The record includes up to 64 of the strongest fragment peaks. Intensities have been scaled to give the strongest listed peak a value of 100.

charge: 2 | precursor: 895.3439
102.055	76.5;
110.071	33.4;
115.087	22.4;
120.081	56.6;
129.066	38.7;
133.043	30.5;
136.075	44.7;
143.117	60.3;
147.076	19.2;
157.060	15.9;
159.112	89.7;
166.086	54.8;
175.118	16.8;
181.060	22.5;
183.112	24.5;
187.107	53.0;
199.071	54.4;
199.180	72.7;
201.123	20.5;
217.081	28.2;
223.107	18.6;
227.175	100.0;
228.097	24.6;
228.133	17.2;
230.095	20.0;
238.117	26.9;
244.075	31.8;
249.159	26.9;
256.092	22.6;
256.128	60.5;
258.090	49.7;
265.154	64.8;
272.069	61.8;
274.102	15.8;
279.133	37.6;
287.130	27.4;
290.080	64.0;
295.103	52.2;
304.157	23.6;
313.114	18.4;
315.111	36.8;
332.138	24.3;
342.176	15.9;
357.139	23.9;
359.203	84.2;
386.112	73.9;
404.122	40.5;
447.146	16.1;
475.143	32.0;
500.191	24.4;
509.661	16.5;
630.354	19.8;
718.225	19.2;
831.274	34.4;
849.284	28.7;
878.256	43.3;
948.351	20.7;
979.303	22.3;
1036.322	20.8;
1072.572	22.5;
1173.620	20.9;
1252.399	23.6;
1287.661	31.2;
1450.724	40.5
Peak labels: y1 +F = 166.086 | y2 +V = 265.154 | b2 +EC[+57.0215] = 290.080 | b3 +N = 404.122 | b6 +PC[+57.0215]G = 718.225 | b7 +C[+57.0215] = 878.256 | b8 +T = 979.303 | b9 +G = 1036.322 | b11 +SE = 1252.399 | b2-H2O = 272.069 | b3-H2O = 386.112 | a1 = 102.055 | internal GSE-H2O = 256.092 | internal GSE = 274.102 | internal PC[+57.0215]G = 315.111 | internal PC[+57.0215]GC[+57.0215] = 475.143 | immonium F = 120.081 | immonium C(cam) = 133.043
Proposed sequence: EC[+57.0215]NPC[+57.0215]GC[+57.0215]TGSEVSSVF, probability 99%
Mods: carbamidomethylation on C2, carbamidomethylation on C5 and carbamidomethylation on C7
Molecular formula: C70H108N20O29S3
Precursor error: -1.2 ppm
Matched intensity: 33%
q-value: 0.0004
Specificity: one end was not made by the enzyme
Order not shown by the fragments: E1-C2, P4-G6, S10-E11, V12-S14

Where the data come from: This one is from Rattus norvegicus. Recorded for this sample: method: nanoLC-MS/MS, data-dependent acquisition, label-free. Digestion was done with trypsin.